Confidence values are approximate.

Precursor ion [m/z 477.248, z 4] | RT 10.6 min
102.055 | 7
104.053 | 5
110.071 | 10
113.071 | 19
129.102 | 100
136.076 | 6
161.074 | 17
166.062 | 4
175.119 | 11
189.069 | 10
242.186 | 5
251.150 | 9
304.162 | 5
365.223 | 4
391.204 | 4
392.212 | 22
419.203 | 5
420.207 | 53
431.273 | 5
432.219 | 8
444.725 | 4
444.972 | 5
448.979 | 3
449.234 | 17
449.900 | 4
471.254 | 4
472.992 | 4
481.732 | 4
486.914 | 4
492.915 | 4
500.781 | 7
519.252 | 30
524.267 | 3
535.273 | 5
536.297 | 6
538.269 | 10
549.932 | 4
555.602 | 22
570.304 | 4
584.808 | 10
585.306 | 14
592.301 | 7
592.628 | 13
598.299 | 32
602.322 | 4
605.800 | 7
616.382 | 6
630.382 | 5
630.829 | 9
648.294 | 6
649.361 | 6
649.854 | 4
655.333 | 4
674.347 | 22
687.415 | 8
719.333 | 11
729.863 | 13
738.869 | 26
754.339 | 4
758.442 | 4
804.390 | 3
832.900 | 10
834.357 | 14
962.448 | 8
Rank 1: LKGMESGKLKDAESQER - 99%
Share of listed intensity explained: 40% | Cleavages seen: 16 of 16 | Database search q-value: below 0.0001 | Protein match: Uncharacterized protein (Amuc_1985, B2UNT0) | Organism: Akkermansia muciniphila | Neutral mass: 1904.963 Da | Stretches of unproven order: none
What each peak is:
102.055 | 7 <Imm-E>
104.053 | 5 <Imm-M>
110.071 | 10 <none>
113.071 | 19 <none>
129.102 | 100 <none>
136.076 | 6 <none>
161.074 | 17 <none>
166.062 | 4 <none>
175.119 | 11 <y1>
189.069 | 10 <none>
242.186 | 5 <b2>
251.150 | 9 <none>
304.162 | 5 <y2>
365.223 | 4 <none>
391.204 | 4 <none>
392.212 | 22 <none>
419.203 | 5 <none>
420.207 | 53 <none>
431.273 | 5 <none>
432.219 | 8 <y3>
444.725 | 4 <none>
444.972 | 5 <none>
448.979 | 3 <y16++++>
449.234 | 17 <none>
449.900 | 4 <y12+++>
471.254 | 4 <none>
472.992 | 4 <prec-NH3++++>
481.732 | 4 <y8++>
486.914 | 4 <none>
492.915 | 4 <y13+++>
500.781 | 7 <none>
519.252 | 30 <y4>
524.267 | 3 <none>
535.273 | 5 <none>
536.297 | 6 <none>
538.269 | 10 <y9++>
549.932 | 4 <none>
555.602 | 22 <y15+++>
570.304 | 4 <none>
584.808 | 10 <none>
585.306 | 14 <none>
592.301 | 7 <none>
592.628 | 13 <none>
598.299 | 32 <y16+++>
602.322 | 4 <y10++>
605.800 | 7 <none>
616.382 | 6 <none>
630.382 | 5 <none>
630.829 | 9 <y11++>
648.294 | 6 <y5>
649.361 | 6 <none>
649.854 | 4 <none>
655.333 | 4 <none>
674.347 | 22 <y12++>
687.415 | 8 <none>
719.333 | 11 <y6>
729.863 | 13 <y13-H2O++>
738.869 | 26 <y13++>
754.339 | 4 <none>
758.442 | 4 <none>
804.390 | 3 <y14++>
832.900 | 10 <y15++>
834.357 | 14 <y7>
962.448 | 8 <y8>

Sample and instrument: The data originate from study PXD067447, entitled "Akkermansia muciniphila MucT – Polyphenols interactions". The sample derives from Akkermansia muciniphila ATCC BAA-835. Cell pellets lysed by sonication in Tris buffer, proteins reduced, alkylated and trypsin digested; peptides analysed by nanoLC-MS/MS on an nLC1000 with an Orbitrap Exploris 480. Sample details: strain: MucT (ATCC BAA-835); material: cells; medium: basal medium; treatment: vehicle control; time: 12 h. The digesting enzyme was trypsin. The peptide ions were fragmented by HCD; the mass spectrometer was Orbitrap Exploris 480.